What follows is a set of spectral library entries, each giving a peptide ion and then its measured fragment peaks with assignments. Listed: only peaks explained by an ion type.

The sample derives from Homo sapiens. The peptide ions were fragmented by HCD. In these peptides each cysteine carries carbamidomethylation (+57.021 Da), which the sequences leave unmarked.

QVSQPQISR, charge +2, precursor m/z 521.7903
600.351 (999) y5, 815.442 (735) y7, 512.784 (523) prec-H2O++, 200.141 (310) a2, 300.680 (122) y5++,
216.100 (121) int SQ, 262.153 (118) y2, 228.136 (100) b2, 297.161 (99) b3-H2O, 210.125 (92) b2-H2O,
728.409 (80) y6, 315.169 (68) b3, 375.237 (65) y3, 425.217 (61) b4-H2O, 211.110 (59) b2-NH3,
198.089 (58) int SQ-H2O, 226.121 (53) int QP, 298.142 (35) b3-NH3, 175.120 (31) y1, 503.296 (29) y4,
583.328 (29) y5-NH3, 914.513 (26) y8, 399.708 (19) y7-NH3++
Confidence in the match: 99%

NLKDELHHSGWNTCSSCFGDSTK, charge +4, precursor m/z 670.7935
988.403 (999) y9, 654.310 (742) y6, 901.372 (661) y8, 716.341 (640) b12++, 507.242 (569) y5,
758.360 (393) b13-H2O++ isotope, 757.860 (324) b13-H2O++, 766.865 (311) b13++, 200.139 (309) a2, 659.320 (282) b11++,
511.582 (276) b13+++, 1148.432 (247) y10, 335.193 (200) y3, 850.438 (182) b7, 707.833 (178) b12-NH3++,
477.898 (120) b12+++, 566.280 (111) b10++, 228.134 (102) b2, 248.070 (96) int CS, 450.222 (94) y4,
600.299 (94) b5, 846.878 (87) b14++, 636.296 (86) y6-H2O, 244.128 (73) int KD, 248.158 (71) y2,
707.341 (69) b12-H2O++, 881.881 (67) b15-NH3++, 970.385 (64) y9-H2O, 797.318 (63) y7-NH3
Confidence in the match: 99%

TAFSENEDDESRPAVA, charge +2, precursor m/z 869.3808
1418.601 (999) y13, 120.081 (940) imm. F, 1202.530 (774) y11, 959.440 (644) y9, 173.092 (533) b2,
1331.570 (388) y12, 1088.482 (361) y10, 844.412 (348) y8, 729.391 (342) y7, 357.211 (200) y4,
600.343 (197) y6, 244.092 (181) int EN, 320.159 (173) b3, 235.108 (150) int FS, 1565.683 (125) y14,
145.097 (124) a2, 189.122 (118) y2, 1401.579 (108) y13-NH3, 268.165 (97) int PAV, 169.096 (95) int PA,
216.098 (95) int EN-CO
Confidence in the match: 99%

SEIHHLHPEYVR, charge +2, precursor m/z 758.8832
110.071 (999) imm. H, 800.403 (836) y6, 663.344 (789) y5, 913.486 (695) y7, 1050.545 (667) y8,
467.224 (382) b4, 175.118 (341) y1, 604.282 (326) b5, 594.305 (321) y9++, 576.286 (306) a5,
717.365 (294) b6, 439.229 (232) a4, 525.777 (229) y8++, 251.150 (223) int IH, 706.363 (213) y11-H2O++,
854.423 (206) b7, 275.124 (199) int HH, 217.082 (192) b2, 437.249 (133) y3, 388.210 (121) int IHH,
651.348 (120) y10++ isotope, 223.155 (120) int IH-CO, 826.424 (106) a7, 689.368 (105) a6, 1188.602 (91) y9 isotope,
650.841 (87) y10++, 1187.594 (69) y9, 136.075 (62) imm. Y, 199.107 (39) int PE-CO, 390.164 (38) int PEY,
274.186 (35) y2, 646.316 (35) y5-NH3, 586.270 (33) b5-H2O, 449.210 (31) b4-H2O, 227.102 (26) int PE,
235.118 (26) int HP, 749.876 (26) prec-H2O++, 1342.658 (25) b11, 1243.582 (24) b10, 330.165 (23) b3
Confidence in the match: 99%

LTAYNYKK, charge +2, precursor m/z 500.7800
786.413 (999) y6, 887.461 (636) y7, 187.144 (483) a2, 715.376 (396) y5, 197.128 (243) b2-H2O,
215.139 (234) b2, 129.102 (206) y1-H2O, 444.234 (194) y7++, 552.315 (186) y4, 349.151 (159) int AYN,
278.113 (138) int YN, 136.076 (132) imm. Y, 292.165 (125) int YK, 275.207 (125) y2, 438.271 (120) y3,
268.166 (105) b3-H2O, 147.113 (98) y1, 393.711 (81) y6++, 145.097 (76) int TA-CO, 130.086 (73) y1-NH3,
512.212 (70) int AYNY, 207.112 (65) int AY-CO, 250.118 (59) int YN-CO, 235.107 (54) int AY, 173.092 (53) int TA,
491.770 (48) prec-H2O++, 535.289 (46) y4-NH3, 441.176 (41) int YNY, 769.391 (38) y6-NH3, 869.451 (38) y7-H2O,
358.191 (33) y5++, 406.209 (31) int NYK, 698.352 (31) y5-NH3, 870.437 (29) y7-NH3, 257.197 (27) y2-H2O,
435.228 (27) y7-H2O++, 155.081 (17) int TA-H2O, 336.156 (15) int TAY, 708.338 (14) b6-H2O, 421.246 (13) y3-NH3
Confidence in the match: 90%

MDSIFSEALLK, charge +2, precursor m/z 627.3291
807.461 (999) y7, 120.081 (816) imm. F, 247.074 (597) b2, 104.053 (534) imm. M, 334.106 (479) b3,
173.128 (427) int SI-CO, 316.097 (418) b3-H2O, 1122.605 (304) y10, 1007.583 (303) y9, 660.388 (277) y6,
219.080 (263) a2, 147.113 (257) y1, 129.102 (201) y1-H2O, 373.280 (151) y3, 201.123 (100) int SI,
260.196 (99) y2, 444.318 (96) y4, 233.165 (80) int IF-CO, 435.187 (78) int FSEA, 130.086 (75) y1-NH3,
573.364 (74) y5, 261.159 (61) int IF, 429.175 (55) b4-H2O
Confidence in the match: 99%